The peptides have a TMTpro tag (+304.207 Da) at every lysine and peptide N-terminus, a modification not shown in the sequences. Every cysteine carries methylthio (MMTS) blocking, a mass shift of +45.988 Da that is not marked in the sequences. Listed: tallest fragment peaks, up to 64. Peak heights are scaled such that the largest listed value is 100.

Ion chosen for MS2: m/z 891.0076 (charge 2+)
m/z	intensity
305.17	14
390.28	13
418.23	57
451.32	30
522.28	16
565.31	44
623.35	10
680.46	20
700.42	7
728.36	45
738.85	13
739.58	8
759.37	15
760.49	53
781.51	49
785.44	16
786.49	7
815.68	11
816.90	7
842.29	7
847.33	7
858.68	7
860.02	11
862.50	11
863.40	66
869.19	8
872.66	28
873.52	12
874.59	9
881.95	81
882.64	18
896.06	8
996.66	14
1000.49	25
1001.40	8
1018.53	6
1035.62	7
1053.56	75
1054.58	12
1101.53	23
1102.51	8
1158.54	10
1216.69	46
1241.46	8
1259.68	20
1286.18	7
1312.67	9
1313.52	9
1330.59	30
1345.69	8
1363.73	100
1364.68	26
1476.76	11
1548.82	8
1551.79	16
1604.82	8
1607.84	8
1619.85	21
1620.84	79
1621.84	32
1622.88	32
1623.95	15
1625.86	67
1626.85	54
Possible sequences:
1. IFYGSQTGTAK: 0.99
Formula: C69[13C]14H131N15[15N]4O23
Monoisotopic mass: 1780.0016 Da
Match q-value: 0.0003
Protein: S-adenosyl-L-methionine-dependent tRNA 4-demethylwyosine synthase TYW1 (TYW1, Q9NV66)
Position in protein: 81-91
Organism: Homo sapiens
Precursor neutral mass: 1780.001 Da
Residues the ladder does not order: S5-Q6
Interpreted peaks: a1 = 390.28; b1 = 418.23; y1 = 451.32; y2 = 522.28; b2 = 565.31; y3 = 623.35; y4 = 680.46; a3 = 700.42; b3 = 728.36; y5 = 781.51; b4 = 785.44; b4 iso1 = 786.49; p-H2O^2+ = 881.95; y7 = 996.66; b6 = 1000.49; b6 iso1 = 1001.40; y8-H2O = 1035.62; y8 = 1053.56; y8 iso1 = 1054.58; b7 = 1101.53; b7 iso1 = 1102.51; b8 = 1158.54; y9 = 1216.69; b9 = 1259.68; b10-H2O = 1312.67; b10 = 1330.59; y10-H2O = 1345.69; y10 = 1363.73; y10 iso1 = 1364.68

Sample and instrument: Species of origin: Homo sapiens. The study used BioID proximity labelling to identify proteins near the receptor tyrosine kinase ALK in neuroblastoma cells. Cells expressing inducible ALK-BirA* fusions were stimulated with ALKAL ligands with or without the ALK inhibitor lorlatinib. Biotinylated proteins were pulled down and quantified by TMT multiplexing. The sample: strain: neuroblastoma cell line expressing inducible ALK-BirA*; material: cells; extract: streptavidin pull-down of biotinylated proteins. Protein digestion was performed with trypsin. Fragmentation: CID; instrument: Orbitrap Fusion Lumos. Fragment masses are of low resolution, good to about 0.5 m/z.